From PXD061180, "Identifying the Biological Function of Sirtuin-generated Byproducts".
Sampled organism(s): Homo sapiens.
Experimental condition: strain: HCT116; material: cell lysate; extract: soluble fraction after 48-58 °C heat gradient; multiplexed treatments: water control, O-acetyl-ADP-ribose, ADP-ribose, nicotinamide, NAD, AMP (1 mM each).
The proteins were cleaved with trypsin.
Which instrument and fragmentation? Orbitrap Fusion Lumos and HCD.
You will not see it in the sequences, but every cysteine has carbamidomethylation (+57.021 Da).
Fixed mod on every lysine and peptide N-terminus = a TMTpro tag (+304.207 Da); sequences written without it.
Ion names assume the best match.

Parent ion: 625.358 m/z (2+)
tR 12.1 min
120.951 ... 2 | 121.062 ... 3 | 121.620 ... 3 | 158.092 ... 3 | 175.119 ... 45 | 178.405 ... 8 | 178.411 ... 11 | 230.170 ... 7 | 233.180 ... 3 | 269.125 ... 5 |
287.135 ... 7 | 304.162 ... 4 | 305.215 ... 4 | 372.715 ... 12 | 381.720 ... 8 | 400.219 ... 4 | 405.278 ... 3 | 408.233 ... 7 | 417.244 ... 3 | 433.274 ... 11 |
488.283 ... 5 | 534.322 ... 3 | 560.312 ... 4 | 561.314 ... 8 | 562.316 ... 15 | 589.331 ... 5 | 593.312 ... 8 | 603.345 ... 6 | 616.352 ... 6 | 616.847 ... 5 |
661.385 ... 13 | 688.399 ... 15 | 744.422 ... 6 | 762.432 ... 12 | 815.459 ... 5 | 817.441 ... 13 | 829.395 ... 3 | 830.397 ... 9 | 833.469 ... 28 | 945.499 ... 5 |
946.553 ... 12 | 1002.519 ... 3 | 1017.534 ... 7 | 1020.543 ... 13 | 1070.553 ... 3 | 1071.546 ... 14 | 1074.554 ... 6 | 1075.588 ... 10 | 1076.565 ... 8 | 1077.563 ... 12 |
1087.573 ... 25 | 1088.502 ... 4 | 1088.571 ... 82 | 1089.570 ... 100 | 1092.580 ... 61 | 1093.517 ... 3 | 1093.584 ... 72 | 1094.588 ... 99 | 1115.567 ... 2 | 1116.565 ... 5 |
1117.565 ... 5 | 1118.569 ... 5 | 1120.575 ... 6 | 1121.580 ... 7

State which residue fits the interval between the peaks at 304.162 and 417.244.
Observed 113.082, residue mass 113.084, matched to leucine or isoleucine (L/I).

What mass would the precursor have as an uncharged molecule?
1248.701 Da, found by subtracting 1.00728 from the m/z and multiplying the difference by 2.

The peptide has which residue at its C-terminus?
It is arginine (R).

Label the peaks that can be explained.
y1 175.119
y2 304.162
y3 417.244
y4 488.283
y5 589.331
y6 688.399
y7 817.441
b1 433.274
b2 562.316
b3 661.385
b4 762.432
b5 833.469
b6 946.553
b7 1075.588
y1-NH3 158.092
y2-NH3 287.135
y3-NH3 400.219
b4-H2O 744.422
b5-H2O 815.459
a1 405.278
a2 534.322
parent-H2O²⁺ 616.352
parent-NH3²⁺ 616.847
intact tag 305.215

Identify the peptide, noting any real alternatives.
QEVTAIER, probability 99%